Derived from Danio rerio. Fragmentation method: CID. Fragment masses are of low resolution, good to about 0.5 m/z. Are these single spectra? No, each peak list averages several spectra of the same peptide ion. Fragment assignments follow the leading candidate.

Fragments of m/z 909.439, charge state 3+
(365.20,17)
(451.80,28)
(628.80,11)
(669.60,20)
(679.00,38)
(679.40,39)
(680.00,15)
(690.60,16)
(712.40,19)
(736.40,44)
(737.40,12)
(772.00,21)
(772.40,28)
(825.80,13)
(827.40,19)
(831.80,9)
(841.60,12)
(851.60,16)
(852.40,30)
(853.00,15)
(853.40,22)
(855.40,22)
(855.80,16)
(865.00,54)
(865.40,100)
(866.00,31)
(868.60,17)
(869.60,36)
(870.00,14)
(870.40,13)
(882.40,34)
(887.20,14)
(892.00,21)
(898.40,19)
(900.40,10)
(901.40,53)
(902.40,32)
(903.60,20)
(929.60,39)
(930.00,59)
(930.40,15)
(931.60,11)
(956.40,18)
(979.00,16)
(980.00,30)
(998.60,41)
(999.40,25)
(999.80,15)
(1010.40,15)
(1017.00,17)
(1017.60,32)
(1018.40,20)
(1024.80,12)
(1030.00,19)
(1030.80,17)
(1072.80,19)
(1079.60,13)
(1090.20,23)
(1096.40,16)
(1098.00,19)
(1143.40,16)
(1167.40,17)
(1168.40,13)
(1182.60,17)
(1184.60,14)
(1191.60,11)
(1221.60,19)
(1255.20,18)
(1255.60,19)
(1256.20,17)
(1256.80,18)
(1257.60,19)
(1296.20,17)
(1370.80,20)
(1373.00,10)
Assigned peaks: 365.20 [y3]; 451.80 [y8++]; 679.00 [y12++]; 736.40 [y13++]; 772.00 [y14++]; 841.60 [a8]; 851.60 [b8-H2O]; 865.00 [y15++]; 869.60 [b8]; 929.60 [y16++]; 979.00 [y17++]; 998.60 [b9]; 999.40 [b9 isotope]; 1017.60 [y9]; 1018.40 [y9 isotope]; 1255.20 [b22++]; 1370.80 [b12]
First choice: VWGNLVTVEWADPIEDPDPEVM[+15.9949]AK
Conf.: fairly high
Modifications: oxidation on M22; Molecular formula: C123H184N28O40S; Share of listed intensity explained: 28%; Stretches of unproven order: V1-T7, P13-E15, P17-V21, A23-K24